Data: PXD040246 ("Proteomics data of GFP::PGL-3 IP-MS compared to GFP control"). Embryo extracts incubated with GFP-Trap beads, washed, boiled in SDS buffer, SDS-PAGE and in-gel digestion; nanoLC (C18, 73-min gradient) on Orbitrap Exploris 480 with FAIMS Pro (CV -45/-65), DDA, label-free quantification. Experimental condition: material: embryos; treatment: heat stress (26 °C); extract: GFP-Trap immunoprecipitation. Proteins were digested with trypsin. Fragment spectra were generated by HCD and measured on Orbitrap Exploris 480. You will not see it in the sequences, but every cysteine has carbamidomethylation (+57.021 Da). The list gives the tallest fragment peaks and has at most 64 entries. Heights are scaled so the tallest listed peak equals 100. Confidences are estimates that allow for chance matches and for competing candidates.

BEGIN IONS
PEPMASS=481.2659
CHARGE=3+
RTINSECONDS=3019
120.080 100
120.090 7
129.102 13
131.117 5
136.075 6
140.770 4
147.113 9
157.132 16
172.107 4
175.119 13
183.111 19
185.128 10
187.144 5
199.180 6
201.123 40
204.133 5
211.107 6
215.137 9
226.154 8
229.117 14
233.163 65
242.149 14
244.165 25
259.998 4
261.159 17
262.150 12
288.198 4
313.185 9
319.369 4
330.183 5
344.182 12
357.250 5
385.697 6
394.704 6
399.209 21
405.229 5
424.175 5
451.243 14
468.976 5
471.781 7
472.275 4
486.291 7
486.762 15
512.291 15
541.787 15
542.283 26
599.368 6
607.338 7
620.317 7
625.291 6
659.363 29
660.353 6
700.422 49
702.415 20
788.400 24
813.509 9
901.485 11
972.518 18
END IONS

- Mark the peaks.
  y1 at 175.119; y2 at 262.150; y3 at 399.209; y4 at 512.291; y5 at 659.363; y5^2 at 330.183; y6 at 788.400; y6^2 at 394.704; y7 at 901.485; y7^2 at 451.243; y8 at 972.518; y8^2 at 486.762; y10^2 at 607.338; b2 at 229.117; y6-H2O^2 at 385.697; y9-H2O^2 at 541.787; y9-NH3^2 at 542.283; b2-H2O at 211.107; a2 at 201.123; int(AL-CO) at 157.132; int(AL) at 185.128; int(FL-CO) at 233.163; int(LQ) at 242.149; int(FL) at 261.159; int(LQA) at 313.185; imm(F) at 120.080

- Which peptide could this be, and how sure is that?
  EVLQALEFLHSR
Confidence: secure